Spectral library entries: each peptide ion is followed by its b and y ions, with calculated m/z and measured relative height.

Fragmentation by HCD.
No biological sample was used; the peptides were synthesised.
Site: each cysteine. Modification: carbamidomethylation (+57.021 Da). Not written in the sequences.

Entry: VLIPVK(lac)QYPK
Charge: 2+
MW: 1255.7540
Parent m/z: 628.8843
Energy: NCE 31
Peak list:
213.1598: 100% <b2>
931.5247: 89% <y7>
466.2660: 64% <y7^2>
735.4036: 12% <y5>
1044.6088: 10% <y8>
522.8080: 10% <y8^2>
244.1656: 9% <y2>
407.2289: 6% <y3>
834.4720: 6% <y6>
535.2875: 6% <y4>
326.2438: 5% <b3>
147.1128: 3% <y1>
1157.6929: 1% <y9>
417.7396: 1% <y6^2>
423.2966: 1% <b4>
1013.6030: 1% <b8>

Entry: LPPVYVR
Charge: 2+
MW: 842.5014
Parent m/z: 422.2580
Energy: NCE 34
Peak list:
633.3719: 100% <y5>
175.1190: 46% <y1>
317.1896: 20% <y5^2>
365.7159: 19% <y6^2>
730.4246: 13% <y6>
536.3191: 11% <y4>
437.2507: 11% <y3>
211.1441: 5% <b2>
274.1874: 1% <y2>

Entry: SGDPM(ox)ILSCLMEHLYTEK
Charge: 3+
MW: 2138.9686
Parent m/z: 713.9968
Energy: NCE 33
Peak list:
1050.4924: 100% <y8>
540.2664: 90% <y4>
147.1128: 89% <y1>
790.4094: 87% <y6>
818.9073: 87% <y13^2>
145.0608: 84% <b2>
919.4520: 74% <y7>
260.0877: 69% <b3>
377.2031: 58% <y3>
653.3505: 50% <y5>
1163.5765: 46% <y9>
504.1759: 31% <b5>
276.1554: 31% <y2>
395.7083: 28% <y6^2>
357.1405: 16% <b4>
617.2599: 15% <b6>
582.2919: 15% <y9^2>
525.7499: 14% <y8^2>
730.3440: 11% <b7>
460.2296: 10% <y7^2>

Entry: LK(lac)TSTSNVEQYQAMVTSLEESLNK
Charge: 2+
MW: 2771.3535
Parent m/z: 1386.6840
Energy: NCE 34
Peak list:
1020.5208: 100% <y9>
314.2074: 98% <b2>
415.2551: 81% <b3>
919.4731: 67% <y8>
461.2718: 62% <y4>
1250.6296: 59% <y11>
1119.5892: 54% <y10>
261.1557: 48% <y2>
719.3570: 39% <y6>
1321.6667: 37% <y12>
590.3144: 36% <y5>
832.4411: 26% <y7>
903.4782: 26% <b8>
374.2398: 25% <y3>
1612.7887: 23% <y14>
1869.8899: 21% <y16>
1449.7253: 21% <y13>
1451.7013: 19% <b12>

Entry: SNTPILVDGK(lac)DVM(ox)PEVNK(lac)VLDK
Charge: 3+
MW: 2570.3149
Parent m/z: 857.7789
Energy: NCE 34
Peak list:
1113.6150: 100% <y9>
147.1128: 86% <y1>
202.0822: 31% <b2>
262.1397: 24% <y2>
474.2922: 23% <y4>
1212.6107: 22% <b11>
375.2238: 20% <y3>
887.5197: 18% <y7>
788.4512: 16% <y6>
303.1299: 15% <b3>
513.2667: 14% <b5>

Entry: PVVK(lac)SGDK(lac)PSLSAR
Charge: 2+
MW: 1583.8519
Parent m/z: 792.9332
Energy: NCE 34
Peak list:
1089.5535: 100% <y10>
197.1284: 63% <b2>
1289.6696: 58% <y11>
830.4730: 45% <y7>
1388.7380: 38% <y12>
1002.5214: 37% <y9>
630.3569: 35% <y6>
296.1969: 22% <b3>
496.3130: 12% <b4>
533.3042: 12% <y5>
175.1190: 11% <y1>
333.1881: 8% <y3>
945.5000: 7% <y8>
1487.8064: 6% <y13>
755.3934: 5% <b7>
583.3450: 4% <b5>
645.3384: 4% <y11^2>
955.5095: 2% <b8>
446.2722: 2% <y4>
246.1561: 2% <y2>
744.4069: 2% <y13^2>
694.8726: 1% <y12^2>

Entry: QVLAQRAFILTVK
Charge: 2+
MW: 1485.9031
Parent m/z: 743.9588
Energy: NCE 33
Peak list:
347.2289: 100% <y3>
460.3130: 62% <y4>
573.3970: 49% <y5>
147.1128: 37% <y1>
246.1812: 25% <y2>
914.5207: 18% <b8>
1027.6047: 11% <b9>
1140.6888: 5% <b10>
228.1343: 4% <b2>
341.2183: 4% <b3>

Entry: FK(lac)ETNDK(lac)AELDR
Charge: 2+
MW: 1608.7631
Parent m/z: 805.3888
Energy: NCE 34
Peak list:
1262.5859: 100% <y10>
1133.5433: 58% <y9>
175.1190: 47% <y1>
348.1918: 39% <b2>
803.4258: 32% <y6>
1032.4956: 26% <y8>
603.3097: 22% <y5>
918.4527: 19% <y7>
477.2344: 16% <b3>
403.2299: 16% <y3>
532.2725: 13% <y4>
290.1459: 7% <y2>
1462.7020: 4% <y11>

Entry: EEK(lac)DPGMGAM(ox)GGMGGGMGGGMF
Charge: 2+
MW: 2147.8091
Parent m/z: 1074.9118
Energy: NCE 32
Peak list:
859.3502: 100% <b7>
297.1267: 83% <y2>
459.2086: 76% <b3>
1134.4442: 52% <b10>
987.4088: 52% <b9>
770.2960: 50% <y9>
574.2355: 42% <b4>
1015.3794: 41% <y12>
468.1911: 29% <y5>
656.2531: 28% <y7>
411.1697: 26% <y4>
1575.5881: 22% <y18>
728.3098: 21% <b6>
1379.5276: 20% <b13>
166.0863: 20% <y1>
916.3717: 18% <b8>
1162.4148: 17% <y13>
901.3365: 17% <y10>
671.2883: 16% <b5>
1681.6324: 15% <b17>
624.7472: 13% <b12^2>
599.2316: 12% <y6>
713.2745: 12% <y8>
1290.4734: 11% <y15>
841.3199: 9% <b17^2>
259.0925: 8% <b2>
926.8521: 7% <b20^2>
354.1482: 7% <y3>
747.2889: 6% <b15^2>
1550.5920: 6% <b16>
945.8692: 5% <y20^2>
1233.4519: 4% <y14>
958.3580: 3% <y11>
1493.5706: 3% <b15>
1738.6539: 3% <b18>
1248.4871: 3% <b12>
898.3414: 2% <b19^2>

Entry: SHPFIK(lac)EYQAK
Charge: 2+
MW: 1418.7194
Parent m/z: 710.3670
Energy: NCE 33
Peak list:
225.0982: 100% <b2>
1195.6357: 65% <y9>
838.4305: 17% <y6>
951.5146: 16% <y7>
598.3215: 13% <y9^2>
509.2718: 12% <y4>
1098.5830: 11% <y8>
638.3144: 10% <y5>
218.1499: 7% <y2>
911.4622: 5% <b7>
147.1128: 4% <y1>
346.2085: 3% <y3>
582.3035: 3% <b5>
782.4196: 2% <b6>
322.1510: 2% <b3>
469.2194: 2% <b4>
1074.5255: 2% <b8>
1202.5841: 1% <b9>
666.8510: 1% <y10^2>
476.2609: 1% <y7^2>
456.2347: 1% <b7^2>
549.7951: 1% <y8^2>
391.7134: 1% <b6^2>
1273.6212: 1% <b10>
419.7189: 1% <y6^2>
637.3142: 1% <b10^2>

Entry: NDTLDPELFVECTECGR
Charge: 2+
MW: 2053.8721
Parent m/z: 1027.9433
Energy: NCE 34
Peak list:
1496.6509: 100% <y12>
175.1190: 53% <y1>
230.0771: 50% <b2>
911.3346: 40% <y7>
1157.4714: 33% <y9>
331.1248: 29% <b3>
1010.4030: 27% <y8>
782.2920: 22% <y6>
1270.5554: 18% <y10>
392.1711: 18% <y3>
559.2358: 10% <b5>